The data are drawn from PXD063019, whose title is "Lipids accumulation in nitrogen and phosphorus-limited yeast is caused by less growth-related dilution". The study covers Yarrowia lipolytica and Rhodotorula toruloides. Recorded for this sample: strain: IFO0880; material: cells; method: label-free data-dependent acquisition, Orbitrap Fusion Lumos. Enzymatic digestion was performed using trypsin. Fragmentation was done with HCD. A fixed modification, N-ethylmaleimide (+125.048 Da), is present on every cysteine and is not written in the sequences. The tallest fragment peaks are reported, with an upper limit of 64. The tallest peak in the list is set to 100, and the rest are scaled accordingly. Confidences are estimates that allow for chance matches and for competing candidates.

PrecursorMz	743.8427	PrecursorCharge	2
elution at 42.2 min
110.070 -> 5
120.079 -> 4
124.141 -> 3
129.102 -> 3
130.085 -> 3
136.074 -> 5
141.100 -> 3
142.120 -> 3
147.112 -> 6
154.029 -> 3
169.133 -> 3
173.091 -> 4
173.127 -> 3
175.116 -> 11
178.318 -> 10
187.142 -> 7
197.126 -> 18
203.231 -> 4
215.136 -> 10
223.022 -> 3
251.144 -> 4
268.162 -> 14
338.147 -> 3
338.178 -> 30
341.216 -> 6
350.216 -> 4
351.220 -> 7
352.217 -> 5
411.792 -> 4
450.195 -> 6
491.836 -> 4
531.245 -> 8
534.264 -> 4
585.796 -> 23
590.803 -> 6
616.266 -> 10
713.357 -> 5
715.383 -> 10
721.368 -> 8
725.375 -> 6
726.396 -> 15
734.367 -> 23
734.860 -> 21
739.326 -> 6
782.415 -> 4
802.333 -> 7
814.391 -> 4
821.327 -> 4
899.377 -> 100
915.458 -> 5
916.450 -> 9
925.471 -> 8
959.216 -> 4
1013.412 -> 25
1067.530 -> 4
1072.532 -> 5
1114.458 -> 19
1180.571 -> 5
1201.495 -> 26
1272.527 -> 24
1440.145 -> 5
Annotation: 175.116 [y1 +R] | 338.178 [y2 +Y] | 616.266 [y4 +YD] | 802.333 [y6 +AD] | 899.377 [y7 +P] | 450.195 [y7^2] | 1013.412 [y8 +N] | 1114.458 [y9 +T] | 1201.495 [y10 +S] | 1272.527 [y11 +A] | 215.136 [b2 +LT] | 197.126 [b2-H2O] | 268.162 [b3-H2O] | 187.142 [a2] | 173.091 [TA internal] | 136.074 [Y immonium]
Peptide call: LTASTNPADYDYR
Confidence: 99%
Modifications: none
Molecular formula: C64H95N17O24
Calculated mass: 1485.6736 Da
Precursor error: -1.8 ppm
Intensity explained: 53%
Bond coverage: 9 of 12
Residues whose order the peaks leave open: L1-T2, A8-D9, Y10-D11